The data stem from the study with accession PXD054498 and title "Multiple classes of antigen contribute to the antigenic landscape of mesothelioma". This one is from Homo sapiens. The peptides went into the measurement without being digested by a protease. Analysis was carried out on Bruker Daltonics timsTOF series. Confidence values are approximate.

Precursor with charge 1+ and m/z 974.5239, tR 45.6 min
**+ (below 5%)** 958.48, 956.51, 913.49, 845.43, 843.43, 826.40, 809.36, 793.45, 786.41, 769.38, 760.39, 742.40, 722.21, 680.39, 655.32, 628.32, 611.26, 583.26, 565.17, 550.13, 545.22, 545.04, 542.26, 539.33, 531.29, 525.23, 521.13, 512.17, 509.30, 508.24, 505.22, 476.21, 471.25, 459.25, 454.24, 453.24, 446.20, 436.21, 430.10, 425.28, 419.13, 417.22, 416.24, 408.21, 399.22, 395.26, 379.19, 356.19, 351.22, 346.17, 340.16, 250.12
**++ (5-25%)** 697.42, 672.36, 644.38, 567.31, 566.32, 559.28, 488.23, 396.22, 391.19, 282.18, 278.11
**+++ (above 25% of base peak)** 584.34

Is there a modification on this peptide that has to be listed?
Negative.

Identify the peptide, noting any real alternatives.
1. NYLPAINGI: 99%

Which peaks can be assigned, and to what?
| m/z | ion |
|---|---|
| 250.12 | a2 |
| 278.11 | b2 |
| 282.18 | internal LPA |
| 356.19 | internal AING |
| 391.19 | b3 |
| 395.26 | internal LPAI |
| 396.22 | internal PAIN |
| 399.22 | y4-NH3 |
| 416.24 | y4 |
| 453.24 | internal PAING |
| 531.29 | a5 |
| 542.26 | b5-NH3 |
| 559.28 | b5 |
| 567.31 | y6-NH3 |
| 584.34 | y6 |
| 644.38 | a6 |
| 672.36 | b6 |
| 680.39 | y7-NH3 |
| 697.42 | y7 |
| 769.38 | b7-NH3 |
| 786.41 | b7 |
| 826.40 | b8-NH3 |
| 843.43 | b8 |
| 956.51 | p-H2O |